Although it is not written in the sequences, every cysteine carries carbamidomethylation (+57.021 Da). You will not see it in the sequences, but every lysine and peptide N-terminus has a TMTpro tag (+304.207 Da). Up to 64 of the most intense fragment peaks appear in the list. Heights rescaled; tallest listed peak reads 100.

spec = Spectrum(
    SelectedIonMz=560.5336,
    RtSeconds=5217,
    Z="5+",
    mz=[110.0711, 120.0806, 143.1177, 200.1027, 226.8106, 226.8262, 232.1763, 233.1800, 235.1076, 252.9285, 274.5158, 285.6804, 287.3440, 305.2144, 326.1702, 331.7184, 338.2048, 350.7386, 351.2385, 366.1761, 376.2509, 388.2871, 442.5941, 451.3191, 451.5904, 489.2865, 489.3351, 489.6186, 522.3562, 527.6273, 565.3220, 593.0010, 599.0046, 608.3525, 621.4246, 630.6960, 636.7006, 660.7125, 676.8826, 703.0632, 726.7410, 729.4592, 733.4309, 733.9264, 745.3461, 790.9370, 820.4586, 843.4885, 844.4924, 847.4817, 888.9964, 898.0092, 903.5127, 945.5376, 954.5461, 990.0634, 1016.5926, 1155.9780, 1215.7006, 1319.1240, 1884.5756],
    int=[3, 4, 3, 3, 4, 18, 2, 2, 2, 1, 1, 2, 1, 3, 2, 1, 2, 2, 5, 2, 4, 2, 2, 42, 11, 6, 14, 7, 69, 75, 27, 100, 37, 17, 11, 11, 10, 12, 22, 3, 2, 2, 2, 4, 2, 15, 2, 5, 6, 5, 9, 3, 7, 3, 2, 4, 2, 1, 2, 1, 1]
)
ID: ERVVDQLAHIDLTLAQAVAK [firm, 99%]
Mods: only the fixed ones; Chemical formula: C112[13C]14H214N30[15N]4O36; Measured neutral mass: 2797.632 Da; Stretches of unproven order: E1-D5, Q6-A8
Interpreted peaks: 527.63 b11^3, 522.36 y2, 451.32 y1, 599.00 b13^3, 565.32 b12^3, 676.88 b9^2, 608.35 b8^2, 790.94 b11^2, 621.42 y3, 451.59 b9^3, 636.70 b14^3, 889.00 b13-18^2, 903.51 b5, 489.62 b10^3 M+1, 489.29 b10^3, 847.48 b12^2, 990.06 b15^2, 703.06 b16^3, 305.21 whole tag, 110.07 imm(H), 200.10 int. AQ, 898.01 b13^2, 945.54 b14-18^2, 726.74 b17^3, 733.43 b10^2, 954.55 b14^2, 366.18 int. HID, 1215.70 b8

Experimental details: For digestion, trypsin was used. The peptides were measured on Orbitrap Fusion Lumos.